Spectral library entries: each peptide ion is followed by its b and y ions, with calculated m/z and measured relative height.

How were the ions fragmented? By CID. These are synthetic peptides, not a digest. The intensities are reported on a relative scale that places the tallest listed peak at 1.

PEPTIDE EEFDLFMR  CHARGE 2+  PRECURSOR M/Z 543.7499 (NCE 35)
175.1190;0.05 y1
259.0925;0.11 b2
306.1594;0.47 y2
414.7073;0.26 y6^2
453.2278;1.00 y3
479.2286;0.11 y7^2
521.1878;0.32 b4
566.3119;0.26 y4
634.2719;0.37 b5
681.3389;0.16 y5
828.4073;0.16 y6

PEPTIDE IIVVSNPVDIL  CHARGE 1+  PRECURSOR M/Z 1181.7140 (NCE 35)
425.3122;0.05 b4
512.3442;0.02 b5
556.3341;0.12 y5
626.3872;0.19 b6
670.3770;0.04 y6
723.4399;0.04 b7
757.4091;0.03 y7
822.5084;0.05 b8
856.4775;0.03 y8
937.5353;0.43 b9
955.5459;0.05 y9
1050.6194;1.00 b10

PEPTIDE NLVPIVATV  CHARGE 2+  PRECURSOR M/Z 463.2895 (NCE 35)
219.1339;0.24 y2
228.1343;0.28 b2
290.1711;0.41 y3
327.2027;0.52 b3
389.2395;0.26 y4
424.2554;0.03 b4
502.3235;0.01 y5
537.3395;0.38 b5
599.3763;0.66 y6
636.4079;1.00 b6
698.4447;0.42 y7
707.4450;0.43 b7
808.4927;0.50 b8
811.5287;0.12 y8

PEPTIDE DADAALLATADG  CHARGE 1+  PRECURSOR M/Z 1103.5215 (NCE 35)
547.2722;0.03 y6
557.2566;0.08 b6
660.3563;0.01 y7
670.3406;0.28 b7
731.3934;0.04 y8
741.3777;0.51 b8
842.4254;0.43 b9
913.4625;0.51 b10
988.4946;0.85 y11
1028.4895;1.00 b11

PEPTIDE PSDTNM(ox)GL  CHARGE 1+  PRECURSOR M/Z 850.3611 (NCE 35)
300.1190;0.21 b3
336.1588;0.29 y3
401.1667;0.21 b4
450.2017;0.48 y4
515.2096;0.68 b5
551.2494;0.58 y5
662.2450;1.00 b6
666.2763;0.47 y6
719.2665;0.52 b7
753.3083;0.31 y7

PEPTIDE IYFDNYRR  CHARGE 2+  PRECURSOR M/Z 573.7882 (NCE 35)
175.1190;0.13 y1
277.1547;0.16 b2
304.6668;1.00 y4^2
331.2201;0.02 y2
362.1803;0.06 y5^2
424.2231;0.02 b3
435.7145;0.26 y6^2
494.2834;0.04 y3
517.2462;0.21 y7^2
539.2500;0.12 b4
608.3263;0.29 y4
723.3533;0.06 y5
870.4217;0.09 y6
972.4574;0.25 b7